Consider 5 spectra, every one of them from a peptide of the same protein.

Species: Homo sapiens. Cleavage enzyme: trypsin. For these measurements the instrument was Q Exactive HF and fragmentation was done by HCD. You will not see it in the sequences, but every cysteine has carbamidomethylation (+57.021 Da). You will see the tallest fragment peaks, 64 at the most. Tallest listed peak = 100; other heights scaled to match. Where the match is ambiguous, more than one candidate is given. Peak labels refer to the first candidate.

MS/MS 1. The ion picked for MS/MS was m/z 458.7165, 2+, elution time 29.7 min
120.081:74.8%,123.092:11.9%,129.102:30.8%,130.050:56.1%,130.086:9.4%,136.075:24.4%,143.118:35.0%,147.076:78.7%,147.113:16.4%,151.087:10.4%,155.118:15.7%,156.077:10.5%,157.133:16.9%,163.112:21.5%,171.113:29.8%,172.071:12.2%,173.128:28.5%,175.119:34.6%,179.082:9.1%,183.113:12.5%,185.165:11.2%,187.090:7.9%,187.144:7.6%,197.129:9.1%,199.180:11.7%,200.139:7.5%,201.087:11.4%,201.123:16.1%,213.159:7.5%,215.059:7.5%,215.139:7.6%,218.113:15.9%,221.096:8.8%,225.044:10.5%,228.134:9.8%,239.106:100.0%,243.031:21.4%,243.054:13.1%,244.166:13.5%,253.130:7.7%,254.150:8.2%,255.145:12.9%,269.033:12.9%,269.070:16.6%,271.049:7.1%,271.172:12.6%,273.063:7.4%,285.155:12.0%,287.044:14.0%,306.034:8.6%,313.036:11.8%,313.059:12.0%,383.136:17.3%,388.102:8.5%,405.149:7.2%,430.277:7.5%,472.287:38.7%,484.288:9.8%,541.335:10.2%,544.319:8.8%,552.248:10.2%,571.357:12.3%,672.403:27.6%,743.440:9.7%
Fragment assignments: 147.076 y1 +Q, 218.113 y2 +A, 552.248 b4, 130.050 y1-NH3, 201.087 y2-NH3, 120.081 Imm-F, 136.075 Imm-Y
Best match: KYEMFAQ
Match probability: 95%

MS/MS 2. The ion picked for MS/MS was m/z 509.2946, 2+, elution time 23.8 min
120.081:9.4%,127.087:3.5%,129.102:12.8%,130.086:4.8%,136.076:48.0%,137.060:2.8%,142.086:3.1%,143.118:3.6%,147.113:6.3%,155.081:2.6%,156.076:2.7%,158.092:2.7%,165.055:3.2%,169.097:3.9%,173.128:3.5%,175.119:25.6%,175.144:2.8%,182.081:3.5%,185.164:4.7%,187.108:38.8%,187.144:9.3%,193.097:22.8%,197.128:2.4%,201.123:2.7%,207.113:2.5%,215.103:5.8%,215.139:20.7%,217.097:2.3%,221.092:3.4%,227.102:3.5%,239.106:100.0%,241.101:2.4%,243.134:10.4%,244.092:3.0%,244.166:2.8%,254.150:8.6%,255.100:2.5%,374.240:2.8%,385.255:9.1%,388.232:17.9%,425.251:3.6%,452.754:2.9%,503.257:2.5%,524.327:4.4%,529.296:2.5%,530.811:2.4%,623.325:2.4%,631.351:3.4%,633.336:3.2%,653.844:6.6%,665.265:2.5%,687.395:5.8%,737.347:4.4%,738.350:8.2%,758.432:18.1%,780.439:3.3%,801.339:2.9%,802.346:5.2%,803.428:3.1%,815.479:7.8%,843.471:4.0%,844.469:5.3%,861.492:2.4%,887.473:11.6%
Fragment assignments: 175.119 y1 +R, 385.255 y3 +PI, 388.232 y6++ +AYR, 452.754 y7++ +E, 243.134 b2 +LE, 633.336 b5 +AYR, 843.471 b7 +PI, 158.092 y1-NH3, 524.327 y4-NH3, 687.395 y5-NH3, 758.432 y6-NH3, 887.473 y7-NH3, 215.139 a2, 815.479 a7, 136.076 Imm-Y
Best match: LEAYRPIR
Match probability: 95%

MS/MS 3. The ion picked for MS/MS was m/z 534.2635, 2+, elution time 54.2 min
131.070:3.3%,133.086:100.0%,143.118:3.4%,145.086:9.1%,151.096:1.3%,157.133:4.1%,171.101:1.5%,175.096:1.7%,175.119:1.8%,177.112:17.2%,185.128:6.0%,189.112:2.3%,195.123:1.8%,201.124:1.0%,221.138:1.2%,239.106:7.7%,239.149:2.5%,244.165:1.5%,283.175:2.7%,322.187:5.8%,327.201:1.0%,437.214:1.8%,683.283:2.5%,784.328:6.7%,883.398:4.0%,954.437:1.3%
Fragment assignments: 175.119 y1 +R, 322.187 y2 +F, 437.214 y3 +D, 683.283 y5 +MD, 784.328 y6 +T, 883.398 y7 +V, 954.437 y8 +A, 185.128 b2 +LA, 157.133 a2
Best match: LAVTMDDFR
Match probability: 99%

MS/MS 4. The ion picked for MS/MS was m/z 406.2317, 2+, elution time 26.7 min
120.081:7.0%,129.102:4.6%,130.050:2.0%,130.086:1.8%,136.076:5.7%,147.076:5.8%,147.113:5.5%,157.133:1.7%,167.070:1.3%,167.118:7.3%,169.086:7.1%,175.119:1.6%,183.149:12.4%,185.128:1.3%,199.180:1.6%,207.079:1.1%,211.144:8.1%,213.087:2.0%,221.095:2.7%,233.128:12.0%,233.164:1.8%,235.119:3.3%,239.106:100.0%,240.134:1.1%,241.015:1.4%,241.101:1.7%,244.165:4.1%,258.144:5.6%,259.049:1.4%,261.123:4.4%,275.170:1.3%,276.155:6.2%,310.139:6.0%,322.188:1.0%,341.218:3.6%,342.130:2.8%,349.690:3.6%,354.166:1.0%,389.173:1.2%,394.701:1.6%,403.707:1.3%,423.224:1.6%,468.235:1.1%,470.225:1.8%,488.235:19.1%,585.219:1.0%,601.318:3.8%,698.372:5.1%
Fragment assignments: 147.113 y1 +K, 276.155 y2 +E, 488.235 y4 +PD, 601.318 y5 +L, 698.372 y6 +P, 349.690 y6++, 211.144 b2 +IP, 129.102 y1-H2O, 130.086 y1-NH3, 258.144 y2-H2O, 470.225 y4-H2O, 183.149 a2, 342.130 PDE internal, 423.224 PLPD internal
Best match: IPLPDEK
Match probability: 98%

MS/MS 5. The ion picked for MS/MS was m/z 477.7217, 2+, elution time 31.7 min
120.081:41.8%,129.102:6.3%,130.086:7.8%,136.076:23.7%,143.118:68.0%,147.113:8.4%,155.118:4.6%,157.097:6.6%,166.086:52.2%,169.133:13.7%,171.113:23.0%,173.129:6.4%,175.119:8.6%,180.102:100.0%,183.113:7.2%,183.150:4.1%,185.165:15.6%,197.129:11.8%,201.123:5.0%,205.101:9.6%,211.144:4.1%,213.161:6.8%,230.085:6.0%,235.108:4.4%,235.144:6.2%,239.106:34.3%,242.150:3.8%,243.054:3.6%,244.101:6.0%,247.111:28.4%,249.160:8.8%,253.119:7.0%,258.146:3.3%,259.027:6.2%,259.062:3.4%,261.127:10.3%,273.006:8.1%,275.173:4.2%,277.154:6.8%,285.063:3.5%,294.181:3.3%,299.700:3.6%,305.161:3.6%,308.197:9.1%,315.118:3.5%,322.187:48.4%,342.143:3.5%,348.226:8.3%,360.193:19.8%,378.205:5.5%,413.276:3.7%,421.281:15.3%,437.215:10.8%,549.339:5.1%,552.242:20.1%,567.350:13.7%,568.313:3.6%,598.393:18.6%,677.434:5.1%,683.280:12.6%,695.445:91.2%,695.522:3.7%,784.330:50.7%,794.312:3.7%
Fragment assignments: 175.119 y1 +R, 322.187 y2 +F, 437.215 y3 +D, 552.242 y4 +D, 683.280 y5 +M, 342.143 y5++, 784.330 y6 +T, 171.113 b2 +AV, 305.161 y2-NH3, 143.118 a2, 120.081 Imm-F
Best match: AVTMDDFR
Match probability: 99%

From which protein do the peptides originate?
Transitional endoplasmic reticulum ATPase (VCP, P55072).

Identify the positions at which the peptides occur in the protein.
LEAYRPIR (140-147), LAVTMDDFR (445-453), AVTMDDFR (446-453), IPLPDEK (645-651), KYEMFAQ (754-760).

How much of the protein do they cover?
The protein has 806 residues and they cover 31 of them (4%).